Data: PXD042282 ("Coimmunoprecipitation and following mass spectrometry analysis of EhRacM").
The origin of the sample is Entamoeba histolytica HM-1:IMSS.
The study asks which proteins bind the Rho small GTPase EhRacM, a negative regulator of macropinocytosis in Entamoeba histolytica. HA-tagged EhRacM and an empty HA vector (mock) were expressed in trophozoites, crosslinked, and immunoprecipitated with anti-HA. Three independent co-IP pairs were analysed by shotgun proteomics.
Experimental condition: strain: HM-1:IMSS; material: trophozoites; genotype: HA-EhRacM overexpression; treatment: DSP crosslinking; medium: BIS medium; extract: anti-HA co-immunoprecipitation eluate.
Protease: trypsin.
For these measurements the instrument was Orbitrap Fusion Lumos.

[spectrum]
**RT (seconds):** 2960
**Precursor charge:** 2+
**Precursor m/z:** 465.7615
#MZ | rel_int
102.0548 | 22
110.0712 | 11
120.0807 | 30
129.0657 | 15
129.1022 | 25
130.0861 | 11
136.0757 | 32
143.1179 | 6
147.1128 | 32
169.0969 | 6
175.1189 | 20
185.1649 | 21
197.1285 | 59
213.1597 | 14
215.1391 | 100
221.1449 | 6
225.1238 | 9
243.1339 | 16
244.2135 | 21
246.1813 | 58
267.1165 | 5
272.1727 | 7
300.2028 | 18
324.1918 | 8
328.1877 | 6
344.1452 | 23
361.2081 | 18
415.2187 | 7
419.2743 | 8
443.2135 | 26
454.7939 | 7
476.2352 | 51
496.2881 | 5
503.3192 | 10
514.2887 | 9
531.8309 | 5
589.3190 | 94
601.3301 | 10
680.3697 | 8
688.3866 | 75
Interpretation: EIVLDDVK, 99%
Modifications: none; Elemental formula: C41H71N9O15; Theoretical neutral mass: 929.5070 Da; Share of listed intensity explained: 67%; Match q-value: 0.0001; Protein match: Wntless-like transmembrane domain-containing protein (EHI_139040, C4M4J4); Location: 441-448; Species: Entamoeba histolytica; Neutral mass: 929.508 Da
What each peak is: 102.0548 a1 | 129.1022 y1-H2O | 130.0861 y1-NH3 | 147.1128 y1 | 185.1649 int IV-CO | 213.1597 int IV | 215.1391 a2 | 225.1238 b2-H2O | 243.1339 b2 | 246.1813 y2 | 324.1918 b3-H2O | 328.1877 int VLD | 344.1452 int LDD | 361.2081 y3 | 443.2135 int VLDD | 476.2352 y4 | 589.3190 y5 | 688.3866 y6